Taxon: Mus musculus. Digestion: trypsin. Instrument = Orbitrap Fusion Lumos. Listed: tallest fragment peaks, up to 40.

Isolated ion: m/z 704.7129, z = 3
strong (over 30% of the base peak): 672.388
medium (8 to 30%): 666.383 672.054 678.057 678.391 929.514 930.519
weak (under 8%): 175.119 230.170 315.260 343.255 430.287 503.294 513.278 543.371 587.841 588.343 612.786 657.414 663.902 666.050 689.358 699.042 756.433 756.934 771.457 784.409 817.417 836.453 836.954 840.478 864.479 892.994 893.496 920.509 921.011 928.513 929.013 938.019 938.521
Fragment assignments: 175.119 [y1 +R], 503.294 [y4 +SQL], 689.358 [y6 +GE], 817.417 [y7 +Q], 587.841 [y8^2 +K(tmt)], 343.255 [b1 +(tmt)-L], 430.287 [b2 +S], 543.371 [b3 +I], 657.414 [b4 +N], 771.457 [b5 +N], 836.453 [y13-98^2], 840.478 [b6-98], 756.433 [b10-98^2], 315.260 [a1], 672.054 [precursor-98^3], 699.042 [precursor-17^3], 672.388 [K(tmt)QGE internal], 230.170 [intact tag], 588.343 [y8^2+i], 756.934 [b10-98^2+i], 836.954 [y13-98^2+i]
Suggested sequence: (tmt)-LSINNS(ph)K(tmt)QGESQLR - 0.99
Chemical formula: C80[13C]8H153N24[15N]2O31P | Theoretical neutral mass: 2111.1142 Da | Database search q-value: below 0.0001